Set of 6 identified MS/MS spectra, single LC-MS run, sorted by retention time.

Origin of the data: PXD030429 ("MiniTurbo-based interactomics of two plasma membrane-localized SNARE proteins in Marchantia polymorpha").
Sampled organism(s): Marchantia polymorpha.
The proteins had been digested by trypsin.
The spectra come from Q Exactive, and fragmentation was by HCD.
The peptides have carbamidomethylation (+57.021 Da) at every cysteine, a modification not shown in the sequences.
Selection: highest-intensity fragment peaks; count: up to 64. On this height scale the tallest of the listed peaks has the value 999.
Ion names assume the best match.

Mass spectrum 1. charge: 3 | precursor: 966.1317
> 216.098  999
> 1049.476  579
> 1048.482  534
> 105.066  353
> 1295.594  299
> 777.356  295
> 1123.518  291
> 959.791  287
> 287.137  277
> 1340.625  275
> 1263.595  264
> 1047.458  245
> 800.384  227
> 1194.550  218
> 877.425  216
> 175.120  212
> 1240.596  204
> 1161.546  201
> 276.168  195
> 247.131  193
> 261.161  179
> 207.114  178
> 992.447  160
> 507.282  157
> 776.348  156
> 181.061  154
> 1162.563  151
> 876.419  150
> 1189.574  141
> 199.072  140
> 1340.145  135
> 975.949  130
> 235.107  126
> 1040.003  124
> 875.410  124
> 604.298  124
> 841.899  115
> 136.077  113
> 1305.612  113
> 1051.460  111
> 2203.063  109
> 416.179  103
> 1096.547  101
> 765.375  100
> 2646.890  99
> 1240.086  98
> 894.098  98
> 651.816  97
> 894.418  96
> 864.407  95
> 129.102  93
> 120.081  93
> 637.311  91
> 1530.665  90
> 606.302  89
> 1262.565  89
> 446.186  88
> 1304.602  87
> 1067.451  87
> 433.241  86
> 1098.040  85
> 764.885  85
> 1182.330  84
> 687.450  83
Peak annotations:
* 175.120 = y1
* 1123.518 = y9
* 1194.550 = y10
* 1295.594 = y11
* 975.949 = y17 2+
* 1040.003 = y18 2+
* 1096.547 = y19 2+
* 1189.574 = y21 2+
* 1240.086 = y22 2+
* 1340.145 = y24 2+
* 216.098 = b2
* 287.137 = b3
* 416.179 = b4
* 764.885 = b14 2+
* 800.384 = b15 2+
* 1048.482 = y8-H2O
* 1049.476 = y8-NH3
* 199.072 = b2-NH3
* 841.899 = b16-H2O 2+
* 877.425 = b17-H2O 2+
* 959.791 = p-NH3 3+
* 136.077 = imm Y
* 1240.596 = y22 2+ isotope
Call: SQAETGEIKGHYLNATAGTCEEMLKR picked at isotope +2
Assignment confidence: very likely, 90%
Monoisotopic mass: 2893.3698 Da

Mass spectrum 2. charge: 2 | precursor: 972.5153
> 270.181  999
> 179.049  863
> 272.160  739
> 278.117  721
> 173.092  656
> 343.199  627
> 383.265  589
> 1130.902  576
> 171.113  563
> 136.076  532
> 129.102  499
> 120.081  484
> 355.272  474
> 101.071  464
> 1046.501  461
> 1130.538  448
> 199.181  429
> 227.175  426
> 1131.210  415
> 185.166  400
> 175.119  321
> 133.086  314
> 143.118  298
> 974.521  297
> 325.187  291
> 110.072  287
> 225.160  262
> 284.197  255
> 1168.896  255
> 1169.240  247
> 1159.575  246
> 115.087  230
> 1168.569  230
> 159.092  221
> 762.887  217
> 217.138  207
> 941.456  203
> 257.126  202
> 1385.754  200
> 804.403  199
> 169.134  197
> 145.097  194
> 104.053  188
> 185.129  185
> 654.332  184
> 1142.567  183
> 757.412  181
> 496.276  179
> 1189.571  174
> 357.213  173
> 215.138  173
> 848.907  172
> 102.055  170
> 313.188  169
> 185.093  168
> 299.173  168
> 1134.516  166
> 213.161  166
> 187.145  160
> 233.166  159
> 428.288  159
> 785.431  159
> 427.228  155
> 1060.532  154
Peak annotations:
* 179.049 = y1
* 278.117 = y2
* 804.403 = y7
* 1046.501 = y9
* 1159.575 = y10
* 173.092 = b2
* 272.160 = b3
* 343.199 = b4
* 785.431 = b8
* 1142.567 = y10-NH3
* 325.187 = b4-H2O
* 145.097 = a2
* 284.197 = int VAI
* 313.188 = int NVV
* 101.071 = imm Q
Call: TAVAIDTILNQKGQNVVC
Assignment confidence: very likely, 90%
Monoisotopic mass: 1943.0146 Da

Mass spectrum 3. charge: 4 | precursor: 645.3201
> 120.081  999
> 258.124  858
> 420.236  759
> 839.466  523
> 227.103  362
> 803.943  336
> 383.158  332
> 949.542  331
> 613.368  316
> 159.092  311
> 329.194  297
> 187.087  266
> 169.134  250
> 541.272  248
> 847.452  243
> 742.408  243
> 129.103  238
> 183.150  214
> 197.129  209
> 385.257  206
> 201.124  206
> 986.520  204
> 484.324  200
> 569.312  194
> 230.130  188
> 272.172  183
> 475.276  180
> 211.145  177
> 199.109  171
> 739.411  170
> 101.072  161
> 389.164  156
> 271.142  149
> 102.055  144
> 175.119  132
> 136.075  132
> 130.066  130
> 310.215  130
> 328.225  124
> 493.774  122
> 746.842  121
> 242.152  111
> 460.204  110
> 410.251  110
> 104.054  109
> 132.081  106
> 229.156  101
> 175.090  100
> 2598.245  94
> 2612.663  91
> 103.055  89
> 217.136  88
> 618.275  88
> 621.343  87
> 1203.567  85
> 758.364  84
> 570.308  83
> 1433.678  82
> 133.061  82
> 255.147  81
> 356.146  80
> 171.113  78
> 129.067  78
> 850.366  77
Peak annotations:
* 175.119 = y1
* 272.172 = y2
* 385.257 = y3
* 484.324 = y4
* 613.368 = y5
* 742.408 = y6
* 839.466 = y7
* 420.236 = y7 2+
* 986.520 = y8
* 493.774 = y8 2+
* 258.124 = b2
* 389.164 = b3
* 460.204 = b4
* 746.842 = b13 2+
* 255.147 = y2-NH3
* 230.130 = a2
* 183.150 = int LP-CO
* 199.109 = int PE-CO
* 211.145 = int LP
* 227.103 = int PE
* 271.142 = int AAQ
* 310.215 = int VLP
* 356.146 = int PEE
* 101.072 = imm Q
* 102.055 = imm E
* 104.054 = imm M
* 120.081 = imm F
* 159.092 = imm W
Call: AWMAAQDQPHENLVFPEEVLPR picked at isotope +1
Assignment confidence: near certain, 99%
Monoisotopic mass: 2576.2482 Da

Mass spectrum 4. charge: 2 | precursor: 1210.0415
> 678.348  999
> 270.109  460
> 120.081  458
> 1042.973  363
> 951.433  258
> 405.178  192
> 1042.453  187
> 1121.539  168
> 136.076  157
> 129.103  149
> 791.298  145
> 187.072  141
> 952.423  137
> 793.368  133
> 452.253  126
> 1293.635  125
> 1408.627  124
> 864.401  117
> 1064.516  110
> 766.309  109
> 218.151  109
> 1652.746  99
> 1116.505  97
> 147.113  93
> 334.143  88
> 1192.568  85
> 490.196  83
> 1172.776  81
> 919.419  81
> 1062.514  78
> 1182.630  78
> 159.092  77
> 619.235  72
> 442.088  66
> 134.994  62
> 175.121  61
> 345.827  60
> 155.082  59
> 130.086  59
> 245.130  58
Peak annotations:
* 147.113 = y1
* 218.151 = y2
* 452.253 = y4
* 678.348 = y6
* 793.368 = y7
* 864.401 = y8
* 951.433 = y9
* 1064.516 = y10
* 1121.539 = y11
* 1192.568 = y12
* 1293.635 = y13
* 1042.453 = y20 2+
* 187.072 = b2
* 334.143 = b3
* 766.309 = b7
* 129.103 = y1-H2O
* 130.086 = y1-NH3
* 155.082 = int PG
* 245.130 = int FP
* 270.109 = int PGD
* 490.196 = int PGDYG
* 120.081 = imm F
* 136.076 = imm Y
* 159.092 = imm W
Call: GEFPGDYGWDTAGLSADPESFAK picked at isotope +2
Assignment confidence: near certain, 99%
Monoisotopic mass: 2416.0495 Da

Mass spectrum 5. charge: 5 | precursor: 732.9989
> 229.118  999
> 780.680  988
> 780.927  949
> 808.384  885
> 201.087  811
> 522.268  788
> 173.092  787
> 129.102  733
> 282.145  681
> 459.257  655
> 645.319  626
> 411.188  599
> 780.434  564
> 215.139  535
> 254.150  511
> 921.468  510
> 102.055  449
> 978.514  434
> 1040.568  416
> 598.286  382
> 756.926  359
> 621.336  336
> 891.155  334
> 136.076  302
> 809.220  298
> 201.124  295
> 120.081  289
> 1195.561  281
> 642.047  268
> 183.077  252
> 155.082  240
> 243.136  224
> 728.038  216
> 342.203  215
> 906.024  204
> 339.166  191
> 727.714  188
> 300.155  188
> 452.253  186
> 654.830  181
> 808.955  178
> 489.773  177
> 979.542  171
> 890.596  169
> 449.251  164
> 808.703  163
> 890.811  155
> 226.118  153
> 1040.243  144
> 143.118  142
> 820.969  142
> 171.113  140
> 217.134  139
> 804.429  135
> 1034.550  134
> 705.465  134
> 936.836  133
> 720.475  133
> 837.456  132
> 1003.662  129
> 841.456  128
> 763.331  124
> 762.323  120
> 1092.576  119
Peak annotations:
* 459.257 = y5
* 645.319 = y7
* 808.384 = y8
* 921.468 = y9
* 1034.550 = y10
* 756.926 = y15 2+
* 820.969 = y16 2+
* 906.024 = y18 2+
* 642.047 = y19 3+
* 890.811 = y25 3+
* 201.087 = b2
* 300.155 = b3
* 129.102 = y1-H2O
* 183.077 = b2-H2O
* 282.145 = b3-H2O
* 411.188 = b4-H2O
* 102.055 = a1
* 173.092 = a2
* 342.203 = int VEL
* 449.251 = int PLTH
* 136.076 = imm Y
Call: EAVELPLTHPELYEDIGIKPPKGVILYGEPGTGK picked at isotope +1
Assignment confidence: very likely, 90%
Monoisotopic mass: 3658.9498 Da

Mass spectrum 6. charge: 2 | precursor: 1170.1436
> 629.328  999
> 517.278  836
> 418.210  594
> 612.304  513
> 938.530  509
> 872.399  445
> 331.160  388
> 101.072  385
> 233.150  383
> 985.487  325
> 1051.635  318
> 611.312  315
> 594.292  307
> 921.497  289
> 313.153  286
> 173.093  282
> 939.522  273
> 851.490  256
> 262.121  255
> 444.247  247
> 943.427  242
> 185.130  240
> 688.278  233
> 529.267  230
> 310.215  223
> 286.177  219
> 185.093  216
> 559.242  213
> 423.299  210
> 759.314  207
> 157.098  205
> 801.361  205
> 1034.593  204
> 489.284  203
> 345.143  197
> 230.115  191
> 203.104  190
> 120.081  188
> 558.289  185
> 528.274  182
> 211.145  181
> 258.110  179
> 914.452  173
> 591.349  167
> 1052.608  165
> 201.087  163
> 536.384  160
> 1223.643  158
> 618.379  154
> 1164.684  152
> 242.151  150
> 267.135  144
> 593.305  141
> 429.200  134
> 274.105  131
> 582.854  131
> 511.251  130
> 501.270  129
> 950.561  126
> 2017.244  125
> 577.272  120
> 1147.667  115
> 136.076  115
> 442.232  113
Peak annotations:
* 233.150 = y2
* 203.104 = b2
* 331.160 = b3
* 444.247 = b4
* 558.289 = b5
* 629.328 = b6
* 938.530 = b9
* 1051.635 = b10
* 1164.684 = b11
* 286.177 = y3-H2O
* 185.093 = b2-H2O
* 313.153 = b3-H2O
* 611.312 = b6-H2O
* 612.304 = b6-NH3
* 921.497 = b9-NH3
* 1034.593 = b10-NH3
* 1147.667 = b11-NH3
* 258.110 = int GEA
* 274.105 = int SGE
* 310.215 = int PLV
* 345.143 = int SGEA
* 423.299 = int PLVI
* 429.200 = int IAED
* 536.384 = int PLVII
* 101.072 = imm Q
Call: TTQLNAPLVIIAEDVSGEALATL
Assignment confidence: very likely, 90%
Monoisotopic mass: 2338.2632 Da